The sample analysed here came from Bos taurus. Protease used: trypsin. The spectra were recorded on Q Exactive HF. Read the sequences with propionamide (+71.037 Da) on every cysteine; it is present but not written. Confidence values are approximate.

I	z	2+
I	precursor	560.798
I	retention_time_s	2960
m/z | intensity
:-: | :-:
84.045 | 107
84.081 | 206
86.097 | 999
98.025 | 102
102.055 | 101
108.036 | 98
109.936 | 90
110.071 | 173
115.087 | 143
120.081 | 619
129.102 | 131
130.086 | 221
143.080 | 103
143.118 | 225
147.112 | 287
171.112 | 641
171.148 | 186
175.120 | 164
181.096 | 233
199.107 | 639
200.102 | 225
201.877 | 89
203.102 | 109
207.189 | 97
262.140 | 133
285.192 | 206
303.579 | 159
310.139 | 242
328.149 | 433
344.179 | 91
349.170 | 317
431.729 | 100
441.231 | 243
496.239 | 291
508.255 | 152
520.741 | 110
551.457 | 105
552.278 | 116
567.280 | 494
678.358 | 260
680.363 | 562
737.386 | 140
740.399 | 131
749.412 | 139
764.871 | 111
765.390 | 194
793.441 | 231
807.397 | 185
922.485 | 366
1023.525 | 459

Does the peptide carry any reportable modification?
None.

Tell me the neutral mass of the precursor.
1119.581 Da, obtained as 2 × (m/z − 1.00728).

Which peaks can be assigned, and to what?
m/z 84.05: imm. E-H2O
m/z 84.08: imm. K-NH3
m/z 86.10: imm. L/I
m/z 102.06: imm. E
m/z 120.08: imm. F
m/z 129.10: y1-H2O
m/z 130.09: y1-NH3
m/z 147.11: y1
m/z 171.11: a2
m/z 181.10: b2-H2O
m/z 199.11: b2
m/z 262.14: y2
m/z 310.14: b3-H2O
m/z 328.15: b3
m/z 344.18: int TEI
m/z 349.17: y3
m/z 441.23: b4
m/z 496.24: y4
m/z 552.28: p-NH3++
m/z 567.28: y5
m/z 680.36: y6
m/z 793.44: y7
m/z 922.49: y8
m/z 1023.53: y9

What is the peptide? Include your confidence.
#1 PTEIIAFSDK [99%]

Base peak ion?
The ion imm. L/I accounts for m/z 86.097: the immonium ion of leucine or isoleucine.

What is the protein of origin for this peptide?
Thioredoxin-dependent peroxide reductase, mitochondrial (PRDX3, P35705), residues 110 to 119.